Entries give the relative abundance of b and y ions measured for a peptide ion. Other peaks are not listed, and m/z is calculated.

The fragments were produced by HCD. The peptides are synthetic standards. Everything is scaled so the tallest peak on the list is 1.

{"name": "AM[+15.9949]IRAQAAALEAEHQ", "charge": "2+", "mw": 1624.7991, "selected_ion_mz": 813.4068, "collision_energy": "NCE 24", "moz": [740.3723, 284.1353, 1342.6783, 484.2150, 1142.5986, 1213.6357, 613.2576, 413.1779, 900.4720, 1013.5561, 571.8030, 829.4349, 797.3788, 607.3215, 147.0764, 507.2817, 868.4159, 671.8428, 758.3978, 939.4531, 687.3607, 450.7396, 704.3706, 1138.5487, 488.2650, 219.0798], "intensity": [1.000, 0.552, 0.516, 0.171, 0.159, 0.119, 0.101, 0.101, 0.092, 0.090, 0.085, 0.066, 0.064, 0.049, 0.044, 0.043, 0.039, 0.035, 0.034, 0.033, 0.029, 0.029, 0.028, 0.023, 0.020, 0.013], "label": ["b14++", "y2+", "b13+", "y4+", "b11+", "b12+", "y5+", "y3+", "b9+", "b10+", "b11++", "b8+", "y7+", "b12++", "y1+", "b10++", "y8+", "b13++", "b7+", "y9+", "b6+", "b9++", "y13++", "y11+", "b4+", "b2+"]}

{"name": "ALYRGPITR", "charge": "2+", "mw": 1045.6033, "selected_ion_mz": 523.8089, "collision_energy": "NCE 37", "moz": [175.1190, 543.3250, 185.1284, 771.4512, 504.2929, 486.3035, 561.3143, 431.7483, 872.4988, 276.1666, 350.2166, 488.2903, 658.3671, 329.6872, 348.1918, 281.1608, 436.7531, 389.2507, 862.4894, 699.4260, 272.1661, 243.6554], "intensity": [1.000, 0.940, 0.271, 0.224, 0.208, 0.206, 0.155, 0.120, 0.109, 0.096, 0.061, 0.056, 0.039, 0.035, 0.032, 0.028, 0.021, 0.019, 0.012, 0.011, 0.009, 0.007], "label": ["y1+", "y5+", "b2+", "b7+", "b4+", "y4+", "b5+", "y7++", "b8+", "y2+", "y6++", "y8++", "b6+", "b6++", "b3+", "b5++", "b8++", "y3+", "y7+", "y6+", "y5++", "y4++"]}

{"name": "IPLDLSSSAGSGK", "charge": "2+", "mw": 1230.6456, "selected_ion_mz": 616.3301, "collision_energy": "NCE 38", "moz": [908.4319, 211.1441, 680.3210, 1021.5161, 147.1128, 593.2889, 559.7880, 348.1878, 793.4050, 204.1343, 439.2551, 419.2249, 1118.5688, 506.2569, 291.1663, 297.1481, 324.2282], "intensity": [1.000, 0.772, 0.753, 0.529, 0.496, 0.403, 0.397, 0.395, 0.307, 0.293, 0.252, 0.243, 0.183, 0.170, 0.149, 0.096, 0.057], "label": ["y10+", "b2+", "y8+", "y11+", "y1+", "y7+", "y12++", "y4+", "y9+", "y2+", "b4+", "y5+", "y12+", "y6+", "y3+", "y7++", "b3+"]}

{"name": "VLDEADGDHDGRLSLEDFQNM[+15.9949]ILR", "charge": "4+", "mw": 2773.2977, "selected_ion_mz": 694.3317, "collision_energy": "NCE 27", "moz": [854.7224, 892.4171, 213.1598, 662.3654, 773.3658, 816.3801, 919.4136, 175.1190, 992.9478, 790.4240, 401.2871, 711.3445, 854.4460, 980.4889, 328.1867, 288.2030, 749.6868, 331.6863, 548.3225, 911.9595, 1066.5131, 1056.9771, 395.7156, 1124.0266, 613.2781, 937.4924, 792.0132, 861.9001, 1181.5619, 528.2664], "intensity": [1.000, 0.256, 0.253, 0.161, 0.116, 0.112, 0.107, 0.067, 0.053, 0.050, 0.047, 0.047, 0.044, 0.041, 0.040, 0.038, 0.035, 0.032, 0.032, 0.029, 0.027, 0.025, 0.021, 0.020, 0.019, 0.018, 0.015, 0.015, 0.014, 0.009], "label": ["y22+++", "y23+++", "b2+", "y5+", "y20+++", "y21+++", "b17++", "y1+", "b18++", "y6+", "y3+", "y18+++", "y14++", "y16++", "b3+", "y2+", "y19+++", "y5++", "y4+", "y15++", "y18++", "b19++", "y6++", "y19++", "b17+++", "y7+", "b21+++", "b16++", "y9+", "b5+"]}

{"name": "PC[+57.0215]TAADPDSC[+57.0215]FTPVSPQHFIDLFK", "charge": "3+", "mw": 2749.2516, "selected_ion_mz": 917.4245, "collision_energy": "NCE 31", "moz": [616.2396, 1427.7682, 258.0907, 918.4611, 1144.6150, 1068.0170, 714.3877, 1231.6470, 359.1384, 147.1128, 501.2126, 407.2653, 919.5036, 430.1755, 294.1812, 616.3271, 572.8111, 828.3193, 1075.3820, 1528.8158, 522.2922, 1247.0914, 782.4447, 1047.5621, 460.2554, 1323.4980, 961.9771, 1161.0490, 635.3763, 764.9116, 915.3513, 1675.8843, 524.2847], "intensity": [1.000, 0.925, 0.754, 0.722, 0.567, 0.555, 0.534, 0.406, 0.374, 0.286, 0.281, 0.256, 0.246, 0.241, 0.239, 0.234, 0.217, 0.190, 0.190, 0.187, 0.169, 0.136, 0.132, 0.117, 0.108, 0.102, 0.094, 0.089, 0.087, 0.084, 0.081, 0.069, 0.062], "label": ["b6+", "y12+", "b2+", "y15++", "y9+", "y18++", "y12++", "y10+", "b3+", "y1+", "b5+", "y3+", "y7+", "b4+", "y2+", "y10++", "y9++", "b8+", "b10+", "y13+", "y4+", "y22++", "y6+", "y8+", "y7++", "b12+", "y16++", "y20++", "y5+", "y13++", "b9+", "y14+", "y8++"]}

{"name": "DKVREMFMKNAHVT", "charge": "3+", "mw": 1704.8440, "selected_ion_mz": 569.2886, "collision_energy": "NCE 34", "moz": [744.3660, 110.0706, 219.1339, 356.1928, 120.0655, 453.7287, 906.4502, 669.3679, 380.1945, 759.3818, 541.2729, 244.1292, 314.6743, 628.3413, 731.8683, 1037.4907, 583.2964, 675.8365, 800.4083, 519.2490, 427.2299, 640.3179, 343.1976, 335.1876, 682.3341, 400.7078, 250.1530, 474.2420, 793.9001, 947.4767, 539.7623, 1165.5857], "intensity": [1.000, 0.646, 0.448, 0.263, 0.261, 0.223, 0.201, 0.180, 0.170, 0.167, 0.152, 0.133, 0.129, 0.120, 0.104, 0.104, 0.094, 0.092, 0.089, 0.084, 0.078, 0.076, 0.075, 0.073, 0.062, 0.055, 0.039, 0.028, 0.021, 0.021, 0.019, 0.008], "label": ["b12++", "Imm-H", "y2+", "y3+", "y1+", "b7++", "b7+", "y6+", "b6++", "b6+", "y5+", "b2+", "b5++", "b5+", "y12++", "b8+", "b9++", "b11++", "y7+", "b8++", "y4+", "b10++", "b3+", "y6++", "y11++", "y7++", "b4++", "y8++", "b13++", "y8+", "y9++", "b9+"]}

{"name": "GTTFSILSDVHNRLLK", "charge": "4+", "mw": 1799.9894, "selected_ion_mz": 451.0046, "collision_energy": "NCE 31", "moz": [541.3093, 597.8513, 697.9094, 147.1128, 440.2798, 390.7456, 780.4839, 643.4250, 654.3933, 159.0764, 497.7932, 879.5523, 260.1969, 361.2086, 398.9033], "intensity": [1.000, 0.789, 0.453, 0.330, 0.282, 0.228, 0.221, 0.195, 0.183, 0.169, 0.165, 0.067, 0.043, 0.026, 0.022], "label": ["y9++", "y10++", "y12++", "y1+", "y7++", "y6++", "y6+", "y5+", "y11++", "b2+", "y8++", "y7+", "y2+", "y9+++", "y10+++"]}

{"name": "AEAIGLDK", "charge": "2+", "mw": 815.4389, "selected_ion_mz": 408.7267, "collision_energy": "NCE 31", "moz": [616.3665, 201.0870, 432.2453, 262.1397, 545.3293, 147.1128, 272.1241, 745.4091, 375.2238, 273.1683], "intensity": [1.000, 0.684, 0.635, 0.321, 0.266, 0.260, 0.194, 0.109, 0.098, 0.040], "label": ["y6+", "b2+", "y4+", "y2+", "y5+", "y1+", "b3+", "y7+", "y3+", "y5++"]}

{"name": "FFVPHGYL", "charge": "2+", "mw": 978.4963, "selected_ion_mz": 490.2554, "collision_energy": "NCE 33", "moz": [586.2984, 489.2456, 295.1441, 685.3668, 832.4352, 132.1019, 343.1765, 314.6657, 394.2125, 352.1867, 245.1264, 848.4090, 628.3242, 491.2653, 416.7213], "intensity": [1.000, 0.833, 0.668, 0.487, 0.096, 0.092, 0.037, 0.028, 0.025, 0.020, 0.007, 0.007, 0.006, 0.005, 0.004], "label": ["y5+", "y4+", "b2+", "y6+", "y7+", "y1+", "b6++", "b5++", "b3+", "y3+", "y4++", "b7+", "b5+", "b4+", "y7++"]}

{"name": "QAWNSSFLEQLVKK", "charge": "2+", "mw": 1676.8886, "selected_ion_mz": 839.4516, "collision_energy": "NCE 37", "moz": [147.1128, 200.1030, 275.2078, 386.1823, 1178.6780, 1004.6139, 1091.6459, 1292.7208, 857.5455, 615.4188, 487.3603, 674.2892], "intensity": [1.000, 0.933, 0.805, 0.756, 0.715, 0.537, 0.537, 0.522, 0.500, 0.442, 0.379, 0.365], "label": ["y1+", "b2+", "y2+", "b3+", "y10+", "y8+", "y9+", "y11+", "y7+", "y5+", "y4+", "b6+"]}

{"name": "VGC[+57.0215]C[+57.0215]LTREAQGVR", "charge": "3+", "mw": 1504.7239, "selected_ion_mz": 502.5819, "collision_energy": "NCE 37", "moz": [703.8350, 175.1190, 675.3243, 595.3090, 515.2936, 458.7516, 157.0972, 659.3471, 331.2088, 530.3045, 459.2674, 666.3134, 1232.5510], "intensity": [1.000, 0.363, 0.250, 0.230, 0.160, 0.081, 0.069, 0.053, 0.048, 0.046, 0.042, 0.039, 0.029], "label": ["y12++", "y1+", "y11++", "y10++", "y9++", "y8++", "b2+", "y6+", "y3+", "y5+", "y4+", "b12++", "b11+"]}

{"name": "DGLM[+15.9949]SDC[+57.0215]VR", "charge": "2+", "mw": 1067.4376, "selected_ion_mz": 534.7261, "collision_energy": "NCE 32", "moz": [636.2770, 783.3124, 286.1397, 434.2180, 549.2449, 392.1598, 175.1190, 448.7019, 173.0557, 433.1751, 274.1874, 896.3964, 477.2126, 520.2072, 635.2341, 953.4179, 795.2648], "intensity": [1.000, 0.584, 0.332, 0.205, 0.195, 0.170, 0.141, 0.094, 0.075, 0.068, 0.049, 0.023, 0.009, 0.005, 0.005, 0.005, 0.003], "label": ["y5+", "y6+", "b3+", "y3+", "y4+", "y6++", "y1+", "y7++", "b2+", "b4+", "y2+", "y7+", "y8++", "b5+", "b6+", "y8+", "b7+"]}